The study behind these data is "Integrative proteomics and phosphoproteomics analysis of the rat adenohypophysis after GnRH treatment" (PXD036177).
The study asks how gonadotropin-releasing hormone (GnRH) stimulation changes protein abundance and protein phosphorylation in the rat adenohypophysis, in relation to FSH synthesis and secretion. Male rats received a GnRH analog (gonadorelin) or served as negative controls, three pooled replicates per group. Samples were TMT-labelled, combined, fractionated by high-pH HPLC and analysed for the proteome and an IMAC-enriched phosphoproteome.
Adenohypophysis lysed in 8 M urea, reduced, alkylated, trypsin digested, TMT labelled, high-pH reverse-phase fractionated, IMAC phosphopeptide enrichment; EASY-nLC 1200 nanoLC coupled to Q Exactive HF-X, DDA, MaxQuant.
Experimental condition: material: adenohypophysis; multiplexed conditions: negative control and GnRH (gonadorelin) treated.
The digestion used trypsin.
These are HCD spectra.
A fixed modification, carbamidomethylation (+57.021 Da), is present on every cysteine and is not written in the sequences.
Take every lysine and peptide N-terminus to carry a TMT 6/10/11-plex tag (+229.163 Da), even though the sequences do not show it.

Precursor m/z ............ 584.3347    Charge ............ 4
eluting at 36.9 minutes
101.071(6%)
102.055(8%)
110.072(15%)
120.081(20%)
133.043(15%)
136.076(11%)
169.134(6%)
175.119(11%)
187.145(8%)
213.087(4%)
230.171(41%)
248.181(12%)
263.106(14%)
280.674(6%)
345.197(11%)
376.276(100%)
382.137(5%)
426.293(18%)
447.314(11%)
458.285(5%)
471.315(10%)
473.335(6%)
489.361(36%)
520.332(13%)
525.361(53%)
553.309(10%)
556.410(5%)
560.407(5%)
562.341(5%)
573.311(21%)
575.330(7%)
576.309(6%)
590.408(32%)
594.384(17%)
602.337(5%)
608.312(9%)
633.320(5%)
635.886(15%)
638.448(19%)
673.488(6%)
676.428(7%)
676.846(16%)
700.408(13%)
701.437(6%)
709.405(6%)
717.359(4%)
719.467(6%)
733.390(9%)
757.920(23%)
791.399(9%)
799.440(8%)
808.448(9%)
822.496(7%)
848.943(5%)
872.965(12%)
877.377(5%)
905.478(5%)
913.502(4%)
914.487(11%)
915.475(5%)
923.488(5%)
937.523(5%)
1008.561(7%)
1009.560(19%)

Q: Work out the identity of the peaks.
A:
mz,ion
376.276,y1
525.361,b3
230.171,whole tag
489.361,y2
590.408,y3
757.920,b9++
638.448,b4
426.293,b2
635.886,b7++
133.043,immonium C(cam)
700.408,b8++
872.965,b11++
914.487,b12-H2O++
808.448,b10++
102.055,immonium E
799.440,b10-H2O++
701.437,y4-H2O
602.337,internal-DKE
633.320,internal-CDK
923.488,b12++
848.943,y10++
717.359,internal-DKED
913.502,b6

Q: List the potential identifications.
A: PVVICDKEDTETIK
Probability: 0.99

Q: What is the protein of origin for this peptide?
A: Glutamine--fructose-6-phosphate aminotransferase [isomerizing] 1 (Gfpt1, P82808), residues 616 to 629.

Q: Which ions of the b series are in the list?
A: b2, b3, b4, b6, b7, b8, b9, b10, b11 and b12.